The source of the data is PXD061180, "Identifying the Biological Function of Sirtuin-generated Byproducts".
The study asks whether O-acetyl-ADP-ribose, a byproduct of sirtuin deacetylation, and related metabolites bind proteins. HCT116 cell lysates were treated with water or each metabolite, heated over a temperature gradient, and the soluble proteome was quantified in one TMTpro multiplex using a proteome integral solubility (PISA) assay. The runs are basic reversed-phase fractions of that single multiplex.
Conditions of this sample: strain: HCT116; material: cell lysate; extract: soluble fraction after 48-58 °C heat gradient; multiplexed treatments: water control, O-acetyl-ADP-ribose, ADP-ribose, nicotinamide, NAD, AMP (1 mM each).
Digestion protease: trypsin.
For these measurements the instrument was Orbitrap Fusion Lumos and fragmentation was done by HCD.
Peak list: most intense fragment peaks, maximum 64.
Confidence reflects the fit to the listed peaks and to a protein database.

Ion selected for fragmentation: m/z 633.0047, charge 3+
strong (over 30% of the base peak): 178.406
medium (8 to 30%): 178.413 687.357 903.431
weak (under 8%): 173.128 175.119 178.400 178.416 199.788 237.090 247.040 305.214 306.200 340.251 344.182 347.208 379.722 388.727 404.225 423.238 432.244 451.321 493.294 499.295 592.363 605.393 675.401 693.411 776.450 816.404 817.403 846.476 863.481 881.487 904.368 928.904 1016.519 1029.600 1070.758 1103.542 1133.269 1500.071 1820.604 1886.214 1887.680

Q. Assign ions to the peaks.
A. 175.119 y1 | 404.225 y3 | 687.357 y5 | 344.182 y5²⁺ | 816.404 y6 | 903.431 y7 | 1016.519 y8 | 1103.542 y9 | 493.294 b2 | 592.363 b3 | 693.411 b4 | 881.487 b6 | 675.401 b4-H2O | 776.450 b5-H2O | 863.481 b6-H2O | 305.214 whole tag

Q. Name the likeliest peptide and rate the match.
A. [+304.2071]-TSVTTSISEPWTQR, 99%

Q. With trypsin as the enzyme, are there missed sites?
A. No, none.

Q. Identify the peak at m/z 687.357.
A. Ion y5 is the peak at m/z 687.357: the last 5 residues (PWTQR), charge 1+.

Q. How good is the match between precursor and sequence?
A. Calc. m/z 633.0044, error +0.5 ppm.